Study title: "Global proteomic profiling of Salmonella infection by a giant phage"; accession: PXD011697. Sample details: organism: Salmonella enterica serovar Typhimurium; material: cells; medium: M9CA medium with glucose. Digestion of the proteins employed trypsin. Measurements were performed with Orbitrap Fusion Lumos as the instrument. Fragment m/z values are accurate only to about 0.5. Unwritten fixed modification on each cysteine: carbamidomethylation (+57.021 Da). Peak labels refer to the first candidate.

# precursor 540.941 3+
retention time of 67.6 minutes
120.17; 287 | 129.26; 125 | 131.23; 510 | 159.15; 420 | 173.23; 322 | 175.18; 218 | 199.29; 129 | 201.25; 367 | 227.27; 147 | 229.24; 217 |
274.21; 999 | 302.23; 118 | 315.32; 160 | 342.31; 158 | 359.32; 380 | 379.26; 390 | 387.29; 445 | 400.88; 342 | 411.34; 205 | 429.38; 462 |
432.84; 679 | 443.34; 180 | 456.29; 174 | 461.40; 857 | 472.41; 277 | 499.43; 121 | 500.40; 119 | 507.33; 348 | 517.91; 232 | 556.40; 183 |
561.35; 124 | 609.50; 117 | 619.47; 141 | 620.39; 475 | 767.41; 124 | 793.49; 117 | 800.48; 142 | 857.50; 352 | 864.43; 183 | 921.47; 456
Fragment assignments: a(2) at 131.23, b(2) at 159.15, y(1) at 175.18, b(3) at 274.21, y(3) at 379.26, b(4) at 387.29, y(7)++ at 432.84, y(8)++ at 461.40, y(4) at 507.33, y(9)++ at 517.91, y(10)++ at 561.35, y(5) at 620.39, y(6) at 767.41, y(7) at 864.43, y(8) at 921.47
Leading candidate: SADLISIGPM[+15.9949]LQGM[+15.9949]R [99%]
Mods: oxidation on M10 and oxidation on M14 | Monoisotopic mass: 1619.8011 Da | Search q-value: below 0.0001 | Neutral mass: 1619.801 Da | Order not fixed by the main ion series: S1-A2, G13-M14